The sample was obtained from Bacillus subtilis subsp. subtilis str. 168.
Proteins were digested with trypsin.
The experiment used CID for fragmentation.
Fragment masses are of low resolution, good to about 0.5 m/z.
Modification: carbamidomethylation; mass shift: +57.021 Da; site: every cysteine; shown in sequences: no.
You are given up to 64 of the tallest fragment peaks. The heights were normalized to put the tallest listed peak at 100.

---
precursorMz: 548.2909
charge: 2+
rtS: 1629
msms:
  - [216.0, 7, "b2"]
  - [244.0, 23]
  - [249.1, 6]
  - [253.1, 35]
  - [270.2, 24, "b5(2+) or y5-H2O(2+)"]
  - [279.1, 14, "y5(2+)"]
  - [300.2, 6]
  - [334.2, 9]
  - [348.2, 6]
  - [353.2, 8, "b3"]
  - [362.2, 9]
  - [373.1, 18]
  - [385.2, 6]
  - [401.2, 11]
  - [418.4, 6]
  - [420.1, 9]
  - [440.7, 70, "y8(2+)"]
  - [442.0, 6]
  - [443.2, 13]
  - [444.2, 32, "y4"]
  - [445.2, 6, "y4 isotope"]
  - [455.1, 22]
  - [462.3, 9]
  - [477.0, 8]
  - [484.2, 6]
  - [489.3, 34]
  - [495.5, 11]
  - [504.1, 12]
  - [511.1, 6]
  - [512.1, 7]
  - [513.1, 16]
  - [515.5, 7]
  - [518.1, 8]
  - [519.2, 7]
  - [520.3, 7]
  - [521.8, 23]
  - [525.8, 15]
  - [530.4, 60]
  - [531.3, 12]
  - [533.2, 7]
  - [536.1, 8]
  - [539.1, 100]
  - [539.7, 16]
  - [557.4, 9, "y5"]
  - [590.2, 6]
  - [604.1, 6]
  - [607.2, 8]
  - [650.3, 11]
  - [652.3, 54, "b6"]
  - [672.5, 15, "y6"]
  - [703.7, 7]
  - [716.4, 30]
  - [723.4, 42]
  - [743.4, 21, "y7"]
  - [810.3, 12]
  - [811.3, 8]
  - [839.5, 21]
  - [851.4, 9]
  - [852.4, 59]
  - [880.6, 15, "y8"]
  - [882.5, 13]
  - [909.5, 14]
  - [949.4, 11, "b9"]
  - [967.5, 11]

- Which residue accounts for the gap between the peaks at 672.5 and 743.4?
  Difference 70.9, in line with alanine (A) (residue mass 71.0).

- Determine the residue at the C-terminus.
  Lysine, K.

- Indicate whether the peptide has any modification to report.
  No, none.

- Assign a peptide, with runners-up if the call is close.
  SQHADLPLSK
Confidence: 95%

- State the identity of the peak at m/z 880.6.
  m/z 880.6 is y8: the last 8 residues (HADLPLSK), charge 1+.

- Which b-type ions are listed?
  b2, b3, b6 and b9.

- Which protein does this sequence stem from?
  Uncharacterized protein YheG (yheG, O07548), residues 34 to 43.